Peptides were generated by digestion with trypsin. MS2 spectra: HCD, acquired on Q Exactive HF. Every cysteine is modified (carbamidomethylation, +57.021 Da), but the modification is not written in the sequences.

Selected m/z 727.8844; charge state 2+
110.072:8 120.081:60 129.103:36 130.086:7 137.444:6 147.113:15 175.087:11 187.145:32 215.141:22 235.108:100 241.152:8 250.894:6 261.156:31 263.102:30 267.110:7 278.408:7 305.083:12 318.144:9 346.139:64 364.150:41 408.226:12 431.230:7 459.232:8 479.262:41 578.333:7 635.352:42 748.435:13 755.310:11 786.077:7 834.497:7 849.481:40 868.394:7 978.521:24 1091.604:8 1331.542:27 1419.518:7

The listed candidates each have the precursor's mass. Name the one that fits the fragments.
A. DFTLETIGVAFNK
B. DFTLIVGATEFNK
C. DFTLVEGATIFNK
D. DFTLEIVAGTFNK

Candidate A, DFTLETIGVAFNK. b and y ions with a match: 12 for A, 7 for B, 7 for C and 8 for D.

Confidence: 99%
Labelled peaks:
235.108  a(2)
346.139  b(3)-H2O
120.081  imm. F
635.352  y(6)
479.262  y(4)
364.150  b(3)
849.481  y(8)
129.103  y(1)-H2O
187.145  int TL-CO
261.156  y(2)
263.102  b(2)
978.521  y(9)
215.141  int TL
147.113  y(1)
748.435  y(7)
408.226  y(3)
1091.604  y(10)
130.086  y(1)-NH3
578.333  y(5)